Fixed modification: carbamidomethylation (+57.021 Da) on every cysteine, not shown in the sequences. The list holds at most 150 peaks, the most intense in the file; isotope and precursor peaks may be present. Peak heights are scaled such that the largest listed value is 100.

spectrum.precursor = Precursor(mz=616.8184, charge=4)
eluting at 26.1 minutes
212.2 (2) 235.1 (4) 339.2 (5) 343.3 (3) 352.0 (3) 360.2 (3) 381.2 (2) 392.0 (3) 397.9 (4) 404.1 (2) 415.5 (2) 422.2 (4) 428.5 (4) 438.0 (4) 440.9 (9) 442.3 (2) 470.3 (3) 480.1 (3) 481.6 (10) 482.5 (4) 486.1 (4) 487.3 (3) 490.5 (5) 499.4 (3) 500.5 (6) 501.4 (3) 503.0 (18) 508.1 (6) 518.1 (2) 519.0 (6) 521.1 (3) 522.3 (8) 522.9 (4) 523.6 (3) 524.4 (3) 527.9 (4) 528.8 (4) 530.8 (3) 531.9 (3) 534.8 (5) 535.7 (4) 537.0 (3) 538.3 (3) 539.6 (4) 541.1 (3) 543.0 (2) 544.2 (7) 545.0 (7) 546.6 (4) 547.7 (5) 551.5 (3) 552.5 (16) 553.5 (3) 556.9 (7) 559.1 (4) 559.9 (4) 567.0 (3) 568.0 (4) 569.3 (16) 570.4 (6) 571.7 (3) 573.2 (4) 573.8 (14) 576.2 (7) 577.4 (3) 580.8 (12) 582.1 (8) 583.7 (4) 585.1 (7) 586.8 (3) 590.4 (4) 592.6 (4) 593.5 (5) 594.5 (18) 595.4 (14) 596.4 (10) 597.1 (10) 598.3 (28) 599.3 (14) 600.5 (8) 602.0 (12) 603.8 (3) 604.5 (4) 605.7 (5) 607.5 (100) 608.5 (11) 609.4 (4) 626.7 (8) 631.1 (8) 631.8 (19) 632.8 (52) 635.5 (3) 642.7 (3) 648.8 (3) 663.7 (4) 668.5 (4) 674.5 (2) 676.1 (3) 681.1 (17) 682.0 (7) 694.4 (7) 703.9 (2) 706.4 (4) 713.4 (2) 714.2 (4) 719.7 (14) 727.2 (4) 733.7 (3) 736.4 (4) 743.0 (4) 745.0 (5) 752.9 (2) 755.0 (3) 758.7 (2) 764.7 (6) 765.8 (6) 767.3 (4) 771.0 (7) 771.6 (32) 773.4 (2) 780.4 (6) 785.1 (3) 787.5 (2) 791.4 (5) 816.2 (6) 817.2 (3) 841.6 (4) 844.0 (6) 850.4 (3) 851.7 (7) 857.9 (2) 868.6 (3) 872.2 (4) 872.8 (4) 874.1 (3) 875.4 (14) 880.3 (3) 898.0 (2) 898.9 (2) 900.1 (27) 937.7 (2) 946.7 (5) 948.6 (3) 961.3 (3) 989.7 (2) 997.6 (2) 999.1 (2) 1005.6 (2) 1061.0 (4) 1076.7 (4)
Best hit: GDK(+6)DFPPAAAQVAHQK(+6)PHASMDK(+6) (high, 99%)
Molecular formula: C88[13C]18H164N32O33S
Calculated mass: 2463.2463 Da
Precursor error: -0.7 ppm
Assignments: b4 at 422.2, b5 at 569.3, b5 iso1 at 570.4, y18^3+ at 632.8, y12^2+ at 681.1, y6 at 694.4, b22^3+ or y14-H2O^2+ at 771.6, y7 at 791.4, y17^2+ at 900.1

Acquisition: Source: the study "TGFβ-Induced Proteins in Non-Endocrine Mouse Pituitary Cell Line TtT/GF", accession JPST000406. Sample source (organism): Mus musculus. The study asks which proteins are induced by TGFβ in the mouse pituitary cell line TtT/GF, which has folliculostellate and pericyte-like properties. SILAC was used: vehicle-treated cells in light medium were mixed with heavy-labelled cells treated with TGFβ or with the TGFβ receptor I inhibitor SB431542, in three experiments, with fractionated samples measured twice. Conditions of this sample: strain: TtT/GF; material: cultured cells; silac mix: vehicle (light) and SB431542 TGFβ receptor I inhibitor (heavy); fraction: fraction 21. The digestion used trypsin. Spectra were acquired on LTQ Orbitrap. Fragment m/z values are accurate only to about 0.5.